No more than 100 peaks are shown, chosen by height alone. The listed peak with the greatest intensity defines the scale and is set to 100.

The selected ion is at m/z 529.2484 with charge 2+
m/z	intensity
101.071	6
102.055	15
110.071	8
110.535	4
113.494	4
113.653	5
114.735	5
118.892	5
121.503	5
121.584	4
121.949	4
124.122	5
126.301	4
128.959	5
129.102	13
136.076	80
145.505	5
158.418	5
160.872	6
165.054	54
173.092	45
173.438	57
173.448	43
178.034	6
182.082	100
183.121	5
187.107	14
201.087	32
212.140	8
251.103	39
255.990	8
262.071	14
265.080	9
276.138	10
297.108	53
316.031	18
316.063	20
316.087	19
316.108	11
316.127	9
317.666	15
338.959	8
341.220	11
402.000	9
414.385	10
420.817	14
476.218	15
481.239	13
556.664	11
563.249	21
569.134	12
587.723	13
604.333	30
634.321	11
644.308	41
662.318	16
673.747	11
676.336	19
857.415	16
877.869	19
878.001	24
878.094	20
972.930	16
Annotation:
182.082  y1 +Y
297.108  y2 +D
857.415  y7
201.087  b2 +AE
476.218  b4 +M[+15.9949]K
563.249  b5 +S
662.318  b6 +V
644.308  b6-18
173.092  a2
634.321  a6
102.055  imm(E)
136.076  imm(Y)
Assignment: AEM[+15.9949]KSVVDY
ID confidence: 0.99
Runners-up: none close
Modified residues: oxidation on M3 | Intensity explained: 39% | Species: Homo sapiens | Residues whose order the peaks leave open: A1-E2, M3-K4

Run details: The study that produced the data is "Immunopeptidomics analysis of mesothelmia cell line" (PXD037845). Sample: Homo sapiens. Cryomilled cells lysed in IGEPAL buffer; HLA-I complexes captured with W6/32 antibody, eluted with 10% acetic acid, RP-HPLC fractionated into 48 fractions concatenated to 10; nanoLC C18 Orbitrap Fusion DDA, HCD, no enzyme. Digestion protocol: none (no protease). The measurements were made on Orbitrap Fusion.